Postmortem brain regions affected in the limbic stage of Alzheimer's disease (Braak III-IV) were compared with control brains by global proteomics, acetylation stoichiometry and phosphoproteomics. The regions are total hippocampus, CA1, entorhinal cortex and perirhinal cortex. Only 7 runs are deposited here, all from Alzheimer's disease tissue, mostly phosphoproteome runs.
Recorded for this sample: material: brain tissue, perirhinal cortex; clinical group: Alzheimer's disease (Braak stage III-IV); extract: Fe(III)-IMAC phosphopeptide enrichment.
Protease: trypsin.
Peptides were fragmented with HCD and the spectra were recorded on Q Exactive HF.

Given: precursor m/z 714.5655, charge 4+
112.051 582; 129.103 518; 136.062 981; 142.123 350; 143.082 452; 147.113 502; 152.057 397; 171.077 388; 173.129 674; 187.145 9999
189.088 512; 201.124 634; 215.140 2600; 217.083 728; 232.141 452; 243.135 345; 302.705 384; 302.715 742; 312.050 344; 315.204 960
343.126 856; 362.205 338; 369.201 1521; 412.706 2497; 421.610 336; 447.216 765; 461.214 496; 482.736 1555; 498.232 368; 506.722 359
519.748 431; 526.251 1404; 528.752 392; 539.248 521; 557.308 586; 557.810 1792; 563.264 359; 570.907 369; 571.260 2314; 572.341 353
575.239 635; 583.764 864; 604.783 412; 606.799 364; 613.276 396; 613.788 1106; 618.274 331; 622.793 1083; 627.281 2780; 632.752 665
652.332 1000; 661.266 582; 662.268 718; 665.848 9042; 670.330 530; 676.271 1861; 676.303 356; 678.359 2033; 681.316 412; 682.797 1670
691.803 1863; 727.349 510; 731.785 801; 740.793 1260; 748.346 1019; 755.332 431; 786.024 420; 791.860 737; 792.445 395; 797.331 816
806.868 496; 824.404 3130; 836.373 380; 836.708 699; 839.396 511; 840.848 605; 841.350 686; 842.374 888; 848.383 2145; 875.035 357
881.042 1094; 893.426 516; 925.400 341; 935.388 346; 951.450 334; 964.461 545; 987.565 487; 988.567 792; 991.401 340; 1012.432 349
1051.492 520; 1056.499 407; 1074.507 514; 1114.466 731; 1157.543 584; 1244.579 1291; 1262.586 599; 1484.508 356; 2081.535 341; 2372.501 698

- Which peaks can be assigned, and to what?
  232.14 y2, 369.20 y3, 571.26 y5, 670.33 y6, 727.35 y7, 824.40 y8, 412.71 y8++, 991.40 y9, 575.24 y11++, 632.75 y12++, 676.27 y13++, 740.79 y14++, 797.33 y15++, 840.85 y16++, 881.04 y26+++, 215.14 b2, 1074.51 b11, 1262.59 b13, 893.43 y9-H3PO4, 447.22 y9-H3PO4++, 964.46 y10-H3PO4, 482.74 y10-H3PO4++, 1051.49 y11-H3PO4, 526.25 y11-H3PO4++, 583.76 y12-H3PO4++, 627.28 y13-H3PO4++, 691.80 y14-H3PO4++, 731.79 y14-H2O++, 748.35 y15-H3PO4++, 791.86 y16-H3PO4++, 1114.47 y22-NH3++, 1056.50 b11-H2O, 528.75 b11-H2O++, 1157.54 b12-H2O, 1244.58 b13-H2O, 622.79 b13-H2O++, 187.15 a2, 171.08 int(TS-H2O), 173.13 int(SL-CO), 189.09 int(TS), 201.12 int(SL), 217.08 int(ES), 243.14 int(LE), 841.35 y16++ M+1

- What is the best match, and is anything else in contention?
  TITSAHTSSTSTSLESDSAS(ph)PGVSDHGR 99%

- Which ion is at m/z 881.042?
  That peak, m/z 881.042, is y26+++: the last 26 residues (TSAHTSSTSTSLESDSASPGVSDHGR), charge 3+.

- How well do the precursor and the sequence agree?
  Theoretical m/z 714.5636; mass error +2.6 ppm.

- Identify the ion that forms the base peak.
  m/z 187.145 represents a2, namely the first 2 residues (TI), charge 1+, minus CO.